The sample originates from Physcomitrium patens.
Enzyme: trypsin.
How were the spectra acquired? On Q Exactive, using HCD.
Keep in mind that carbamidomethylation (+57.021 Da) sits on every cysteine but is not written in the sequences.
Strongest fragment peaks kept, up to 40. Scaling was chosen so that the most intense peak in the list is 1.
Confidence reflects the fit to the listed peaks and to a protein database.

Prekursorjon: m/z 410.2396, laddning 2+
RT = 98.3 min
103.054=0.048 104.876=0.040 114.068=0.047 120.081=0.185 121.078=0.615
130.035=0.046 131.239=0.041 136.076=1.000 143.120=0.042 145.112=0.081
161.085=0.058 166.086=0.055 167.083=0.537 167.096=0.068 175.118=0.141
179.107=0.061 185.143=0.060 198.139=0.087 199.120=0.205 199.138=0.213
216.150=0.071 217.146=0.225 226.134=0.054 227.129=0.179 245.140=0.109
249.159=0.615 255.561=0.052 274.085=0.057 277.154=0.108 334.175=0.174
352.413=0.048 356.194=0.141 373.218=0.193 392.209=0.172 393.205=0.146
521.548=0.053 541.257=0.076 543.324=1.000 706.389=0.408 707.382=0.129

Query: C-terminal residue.
R, that is, arginine.

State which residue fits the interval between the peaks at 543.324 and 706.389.
The two peaks differ by 163.065; this matches tyrosine (Y), residue mass 163.063.

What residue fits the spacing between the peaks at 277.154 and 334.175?
The distance between the peaks is 57.021, which fits the residue mass of glycine (G), 57.021.

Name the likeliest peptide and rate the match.
LYGLPTR [almost certain]

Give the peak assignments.
136.08 (immonium Y), 175.12 (y1), 249.16 (a2), 277.15 (b2), 334.18 (b3), 356.19 (y3-NH3), 373.22 (y3), 543.32 (y5), 706.39 (y6)

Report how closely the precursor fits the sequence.
The calculated m/z equals 410.2398; accordingly, the error equals -0.5 ppm.

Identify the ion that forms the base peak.
The m/z 136.076 peak is immonium Y, meaning the immonium ion of tyrosine.

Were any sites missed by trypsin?
None present.